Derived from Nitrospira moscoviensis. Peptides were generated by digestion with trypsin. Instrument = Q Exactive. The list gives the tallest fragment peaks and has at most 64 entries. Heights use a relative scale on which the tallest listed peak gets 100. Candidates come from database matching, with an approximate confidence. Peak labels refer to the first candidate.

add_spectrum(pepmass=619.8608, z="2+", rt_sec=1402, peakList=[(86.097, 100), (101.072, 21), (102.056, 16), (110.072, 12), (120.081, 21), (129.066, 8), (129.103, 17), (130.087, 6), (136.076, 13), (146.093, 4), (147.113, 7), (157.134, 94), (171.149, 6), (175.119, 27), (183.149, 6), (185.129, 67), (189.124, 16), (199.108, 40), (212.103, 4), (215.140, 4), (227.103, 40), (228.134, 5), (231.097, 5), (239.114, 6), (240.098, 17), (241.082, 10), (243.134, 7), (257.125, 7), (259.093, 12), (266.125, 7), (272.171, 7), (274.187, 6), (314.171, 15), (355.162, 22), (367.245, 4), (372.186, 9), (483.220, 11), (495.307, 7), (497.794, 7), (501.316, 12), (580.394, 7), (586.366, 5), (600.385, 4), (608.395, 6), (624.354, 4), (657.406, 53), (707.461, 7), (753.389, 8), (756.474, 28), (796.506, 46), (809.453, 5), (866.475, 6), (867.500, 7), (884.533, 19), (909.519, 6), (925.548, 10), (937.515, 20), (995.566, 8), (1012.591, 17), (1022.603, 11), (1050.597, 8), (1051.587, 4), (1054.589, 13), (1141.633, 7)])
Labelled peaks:
| m/z | ion |
|---|---|
| 189.124 | y2 +VA |
| 586.366 | y5 +RQI |
| 796.506 | y7 +PI |
| 925.548 | y8 +E |
| 1054.589 | y9 +E |
| 185.129 | b2 +AL |
| 314.171 | b3 +E |
| 809.453 | b7 |
| 937.515 | b8 +Q |
| 1050.597 | b9 +I |
| 157.134 | a2 |
| 909.519 | a8 |
| 1022.603 | a9 |
| 367.245 | internal PIR |
| 495.307 | internal PIRQ |
| 707.461 | internal PIRQIV |
| 86.097 | imm. L/I |
| 101.072 | imm. Q |
| 102.056 | imm. E |
Candidates, best first:
1. ALEEPIRQIVA | 99%
PTMs: none; Molecular formula: C55H95N15O17; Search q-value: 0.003; Protein: Chaperonin GroEL (groEL, A0A0K2G9S5); Protein's organism: Nitrospira moscoviensis; Measured neutral mass: 1237.707 Da; Order taken from the database: A1-L2, P5-I6, V10-A11